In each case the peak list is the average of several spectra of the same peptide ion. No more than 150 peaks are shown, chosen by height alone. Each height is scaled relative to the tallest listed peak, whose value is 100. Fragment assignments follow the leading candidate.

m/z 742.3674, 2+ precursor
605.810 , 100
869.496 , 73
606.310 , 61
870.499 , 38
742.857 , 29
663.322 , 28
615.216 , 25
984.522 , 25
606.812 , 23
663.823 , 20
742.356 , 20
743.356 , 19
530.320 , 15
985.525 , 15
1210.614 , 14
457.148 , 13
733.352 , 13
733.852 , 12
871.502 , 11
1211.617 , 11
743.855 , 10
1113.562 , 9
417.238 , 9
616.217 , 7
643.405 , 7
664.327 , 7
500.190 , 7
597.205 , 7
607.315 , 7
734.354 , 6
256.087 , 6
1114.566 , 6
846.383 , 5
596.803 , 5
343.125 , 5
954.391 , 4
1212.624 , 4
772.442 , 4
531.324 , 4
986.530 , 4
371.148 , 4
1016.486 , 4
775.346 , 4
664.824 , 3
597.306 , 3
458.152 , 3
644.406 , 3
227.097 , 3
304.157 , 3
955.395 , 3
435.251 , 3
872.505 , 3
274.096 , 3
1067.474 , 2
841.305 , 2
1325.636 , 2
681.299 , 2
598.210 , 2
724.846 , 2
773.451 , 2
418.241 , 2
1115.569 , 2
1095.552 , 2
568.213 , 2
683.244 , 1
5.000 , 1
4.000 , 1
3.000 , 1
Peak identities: 605.810 (y10++); 869.496 (y7); 606.310 (y10++ isotope); 870.499 (y7 isotope); 742.857 (precursor++ isotope); 663.322 (y11++); 615.216 (b6); 984.522 (y8); 606.812 (y10++ 2nd isotope); 663.823 (y11++ isotope); 742.356 (precursor++); 743.356 (precursor++ 2nd isotope); 530.320 (y4); 985.525 (y8 isotope); 1210.614 (y10); 457.148 (DPED internal); 733.352 (precursor-H2O++); 733.852 (precursor-H2O++ isotope); 871.502 (y7 2nd isotope); 1211.617 (y10 isotope); 743.855 (precursor++ 3rd isotope); 1113.562 (y9); 417.238 (y3); 616.217 (b6 isotope); 643.405 (y5); 664.327 (y11++ 2nd isotope); 500.190 (b5); 597.205 (b6-H2O); 607.315 (y10++ 3rd isotope); 734.354 (precursor-H2O++ 2nd isotope); 256.087 (b3-H2O); 1114.566 (y9 isotope); 596.803 (y10-H2O++); 954.391 (b9); 1212.624 (y10 2nd isotope); 772.442 (y6); 531.324 (y4 isotope); 986.530 (y8 2nd isotope); 371.148 (b4); 664.824 (y11++ 3rd isotope); 597.306 (y10-H2O++ isotope); 458.152 (DPED internal isotope); 644.406 (y5 isotope); 227.097 (PE internal); 304.157 (y2); 955.395 (b9 isotope); 435.251 (y7++); 872.505 (y7 3rd isotope); 274.096 (b3); 1067.474 (b10); 841.305 (b8); 1325.636 (y11); 681.299 (PEDPEI internal); 598.210 (b6-H2O isotope); 773.451 (y6 isotope); 418.241 (y3 isotope); 1115.569 (y9 2nd isotope); 1095.552 (y9-H2O); 568.213 (PEDPE internal)
Best candidate: GTDPEDPEILLER
Confidence: almost certain, 99%
Other possibilities: none found
Modified residues: none | Matched intensity: 97% | Backbone bonds with an ion: 10 of 12 | Residues the ladder does not order: G1-T2, E12-R13

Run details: Sample organism: Zea mays. Fragmentation was done with CID.